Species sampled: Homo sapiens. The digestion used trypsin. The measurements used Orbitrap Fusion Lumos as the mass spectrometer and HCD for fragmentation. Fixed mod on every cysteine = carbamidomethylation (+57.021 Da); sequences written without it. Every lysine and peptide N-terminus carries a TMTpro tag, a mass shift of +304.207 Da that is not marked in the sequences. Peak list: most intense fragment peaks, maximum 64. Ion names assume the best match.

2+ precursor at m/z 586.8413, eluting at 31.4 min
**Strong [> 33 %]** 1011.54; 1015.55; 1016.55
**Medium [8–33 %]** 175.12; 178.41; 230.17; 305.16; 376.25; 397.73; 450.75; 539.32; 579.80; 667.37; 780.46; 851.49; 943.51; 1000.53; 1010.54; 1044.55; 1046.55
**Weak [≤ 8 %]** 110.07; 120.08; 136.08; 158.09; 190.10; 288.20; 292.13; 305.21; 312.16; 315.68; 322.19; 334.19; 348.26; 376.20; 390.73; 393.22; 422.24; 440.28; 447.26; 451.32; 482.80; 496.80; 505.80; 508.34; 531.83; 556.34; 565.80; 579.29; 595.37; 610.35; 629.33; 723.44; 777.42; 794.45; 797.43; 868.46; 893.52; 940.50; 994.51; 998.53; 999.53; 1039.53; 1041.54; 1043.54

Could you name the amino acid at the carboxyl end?
Arginine (R).

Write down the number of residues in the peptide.
Residues: 7.

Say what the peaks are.
  120.08 imm. F
  136.08 imm. Y
  158.09 y1-NH3
  175.12 y1
  305.16 y2-NH3
  305.21 whole tag
  322.19 y2
  348.26 a1
  376.20 y3-NH3
  376.25 b1
  393.22 y3
  539.32 b2
  667.37 b3
  780.46 b4
  797.43 y6
  851.49 b5

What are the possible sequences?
{"AYQLAFR": 0.99}

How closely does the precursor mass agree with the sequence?
Since the calculated m/z is 586.8410, the error works out to +0.5 ppm.

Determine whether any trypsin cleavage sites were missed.
The peptide contains none.

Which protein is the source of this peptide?
Vacuolar protein sorting-associated protein 35 (VPS35, Q96QK1), residues 536 to 542.

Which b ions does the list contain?
b1, b2, b3, b4 and b5.